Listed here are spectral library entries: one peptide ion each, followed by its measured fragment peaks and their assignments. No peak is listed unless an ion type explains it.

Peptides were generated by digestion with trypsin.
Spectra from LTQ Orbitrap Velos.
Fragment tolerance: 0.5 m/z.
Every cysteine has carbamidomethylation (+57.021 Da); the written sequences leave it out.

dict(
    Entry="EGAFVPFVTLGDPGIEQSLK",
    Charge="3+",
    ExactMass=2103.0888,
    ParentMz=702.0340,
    peakList=[
    (359.24, 52, "y6 2+"),
    (387.24, 178, "b4-H2O"),
    (436.45, 420, "y8 2+"),
    (458.28, 115, "y4-NH3"),
    (486.31, 330, "b5-H2O"),
    (487.31, 85, "b5-H2O 13C"),
    (504.27, 298, "b5"),
    (505.34, 83, "b5 13C"),
    (522.52, 305, "y10 2+"),
    (559.77, 78, "b11 2+"),
    (579.01, 122, "y11 2+"),
    (604.38, 98, "y5"),
    (605.46, 41, "y5 13C"),
    (629.51, 200, "y12 2+"),
    (717.46, 49, "y6"),
    (730.44, 273, "b7-H2O"),
    (731.40, 100, "b7-H2O 13C"),
    (748.46, 45, "b7"),
    (774.49, 59, "y7"),
    (801.17, 999, "y15 2+"),
    (847.44, 193, "b8"),
    (848.45, 63, "b8 13C"),
    (850.79, 84, "y16 2+"),
    (871.54, 409, "y8"),
    (872.52, 198, "y8 13C"),
    (948.54, 72, "b9"),
    (949.49, 43, "b9 13C"),
    (986.53, 140, "y9"),
    (987.55, 76, "y9 13C"),
    (1043.52, 439, "y10"),
    (1044.56, 202, "y10 13C"),
    (1233.64, 95, "b12"),
    (1234.70, 61, "b12 13C")
]
)
Est. probability: 99%

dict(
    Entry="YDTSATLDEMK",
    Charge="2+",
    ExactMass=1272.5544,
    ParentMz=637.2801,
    peakList=[
    (278.09, 55, "y2"),
    (279.05, 123, "b2"),
    (380.15, 61, "b3"),
    (407.21, 58, "y3"),
    (449.21, 59, "b4-H2O"),
    (489.37, 268, "y9-H2O 2+"),
    (498.36, 63, "y9 2+"),
    (520.20, 102, "b5-H2O"),
    (521.22, 47, "b5-H2O 13C"),
    (522.23, 151, "y4"),
    (538.25, 108, "b5"),
    (628.10, 999, "prec-H2O 2+"),
    (734.33, 67, "b7-H2O"),
    (736.33, 332, "y6"),
    (737.31, 92, "y6 13C"),
    (752.36, 70, "b7"),
    (807.36, 189, "y7"),
    (808.32, 76, "y7 13C"),
    (894.33, 170, "y8"),
    (895.36, 58, "y8 13C"),
    (977.36, 53, "y9-H2O"),
    (995.43, 387, "y9"),
    (996.42, 186, "b9")
]
)
Est. probability: 99%

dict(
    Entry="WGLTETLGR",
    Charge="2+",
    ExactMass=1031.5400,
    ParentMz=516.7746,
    peakList=[
    (232.15, 270, "y2"),
    (244.12, 344, "b2"),
    (345.31, 286, "y3"),
    (357.22, 331, "b3"),
    (446.37, 659, "y4"),
    (447.43, 115, "y4 13C"),
    (458.35, 136, "b4"),
    (507.65, 900, "prec-H2O 2+"),
    (557.40, 116, "y5-H2O"),
    (575.43, 421, "y5"),
    (576.51, 119, "y5 13C"),
    (676.43, 999, "y6"),
    (677.39, 272, "y6 13C"),
    (789.49, 411, "y7"),
    (790.49, 117, "y7 13C"),
    (846.52, 286, "y8")
]
)
Est. probability: 99%